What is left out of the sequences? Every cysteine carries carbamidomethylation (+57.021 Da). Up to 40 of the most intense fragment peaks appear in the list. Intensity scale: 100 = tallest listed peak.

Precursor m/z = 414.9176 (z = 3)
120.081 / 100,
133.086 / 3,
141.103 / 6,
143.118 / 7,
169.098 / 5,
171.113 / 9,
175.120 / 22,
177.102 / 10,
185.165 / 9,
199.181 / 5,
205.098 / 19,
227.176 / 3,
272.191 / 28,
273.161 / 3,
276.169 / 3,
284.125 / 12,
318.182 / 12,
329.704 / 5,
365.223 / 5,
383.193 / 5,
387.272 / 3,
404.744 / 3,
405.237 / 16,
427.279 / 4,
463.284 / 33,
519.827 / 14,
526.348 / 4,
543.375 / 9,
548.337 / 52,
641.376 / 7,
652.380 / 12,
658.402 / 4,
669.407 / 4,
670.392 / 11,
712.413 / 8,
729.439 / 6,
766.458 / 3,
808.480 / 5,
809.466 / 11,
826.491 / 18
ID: FGLVPADVLRR 0.99
Modifications: none | Error: +5.2 ppm | Neutral mass: 1241.731 Da
Assignments:
y1	175.120
y4	543.375
y4²⁺	272.191
y5	658.402
y5²⁺	329.704
y6	729.439
y6²⁺	365.223
y7	826.491
y8²⁺	463.284
y9²⁺	519.827
y10²⁺	548.337
b2	205.098
b3	318.182
y3-NH3	427.279
y4-NH3	526.348
y5-NH3	641.376
y6-NH3	712.413
y7-H2O	808.480
y7-NH3	809.466
y7-H2O²⁺	404.744
y7-NH3²⁺	405.237
a2	177.102
PA-CO internal	141.103
GL-CO internal	143.118
PA internal	169.098
GL internal	171.113
PAD internal	284.125
VPAD internal	383.193
PADVLR internal	652.380
imm(F)	120.081

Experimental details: The sample was sourced from Homo sapiens. The proteins were cleaved with trypsin. Dissociation method: HCD.